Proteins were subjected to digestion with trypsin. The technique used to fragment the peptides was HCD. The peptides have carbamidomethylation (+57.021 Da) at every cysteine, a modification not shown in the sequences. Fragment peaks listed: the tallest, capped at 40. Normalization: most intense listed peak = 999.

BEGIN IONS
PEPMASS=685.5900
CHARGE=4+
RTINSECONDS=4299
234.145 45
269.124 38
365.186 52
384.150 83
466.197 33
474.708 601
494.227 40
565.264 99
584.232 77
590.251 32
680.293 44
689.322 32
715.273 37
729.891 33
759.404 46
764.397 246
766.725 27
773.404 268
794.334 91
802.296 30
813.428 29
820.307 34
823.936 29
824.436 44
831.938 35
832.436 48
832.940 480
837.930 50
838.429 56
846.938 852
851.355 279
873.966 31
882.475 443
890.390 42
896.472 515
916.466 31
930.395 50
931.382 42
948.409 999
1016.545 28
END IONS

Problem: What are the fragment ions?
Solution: 234.145 [y2+]; 269.124 [int(PGN)]; 365.186 [y3+]; 384.150 [int(PGND)]; 466.197 [y9-NH3++]; 474.708 [y9++]; 494.227 [y4+]; 565.264 [y5+]; 584.232 [int(PGNDAE)]; 590.251 [b4+]; 680.293 [y6+]; 689.322 [b5+]; 729.891 [b12++]; 764.397 [b13-H2O++]; 773.404 [b13++]; 794.334 [y7+]; 837.930 [b14-H2O++]; 838.429 [b14-NH3++]; 846.938 [b14++]; 851.355 [y8+]; 890.390 [b7+]; 896.472 [b15++]; 916.466 [y17-H2O++]; 930.395 [y9-H2O+]; 931.382 [y9-NH3+]; 948.409 [y9+]

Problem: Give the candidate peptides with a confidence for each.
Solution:
* RCICVSNIVRSLSFVPGNDAEMSK [0.99]

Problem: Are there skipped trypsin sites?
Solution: 2, after R1 and R10.